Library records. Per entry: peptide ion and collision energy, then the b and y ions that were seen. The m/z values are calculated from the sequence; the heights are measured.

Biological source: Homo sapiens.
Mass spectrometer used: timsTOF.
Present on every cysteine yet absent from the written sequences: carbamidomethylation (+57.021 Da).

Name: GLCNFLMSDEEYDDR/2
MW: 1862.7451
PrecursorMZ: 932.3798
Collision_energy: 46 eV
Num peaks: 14
331.1435 36 b3+
405.1729 21 y3+
445.1864 28 b4+
568.2361 44 y4+
592.2548 40 b5+
697.2787 26 y5+
705.3389 24 b6+
826.3214 24 y6+
941.3483 16 y7+
1028.3804 100 y8+
1159.4208 22 y9+
1272.5049 16 y10+
1419.5732 25 y11+
1533.6162 4 y12+

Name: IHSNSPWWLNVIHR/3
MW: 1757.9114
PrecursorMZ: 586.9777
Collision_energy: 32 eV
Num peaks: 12
312.1779 100 y2+
524.3303 46 y4+
539.2573 72 b5+
636.3100 30 b6+
638.3733 81 y5+
654.3540 90 y10++
751.4573 81 y6+
822.3893 45 b7+
937.5366 20 y7+
1008.4686 52 b8+
1123.6160 38 y8+
1235.5956 43 b10+

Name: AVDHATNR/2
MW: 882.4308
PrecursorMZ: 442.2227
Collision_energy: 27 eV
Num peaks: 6
390.2096 66 y3+
461.2467 83 y4+
494.2358 50 b5+
595.2834 23 b6+
598.3056 100 y5+
713.3325 57 y6+

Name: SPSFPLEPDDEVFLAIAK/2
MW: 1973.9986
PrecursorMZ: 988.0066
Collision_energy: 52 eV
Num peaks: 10
272.1241 100 b3+
331.2340 98 y3+
402.2711 95 y4+
419.1925 94 b4+
629.3293 74 b6+
662.4236 56 y6+
758.3719 95 b7+
761.4920 74 y7+
1085.4786 48 b10+
1459.7679 73 y13+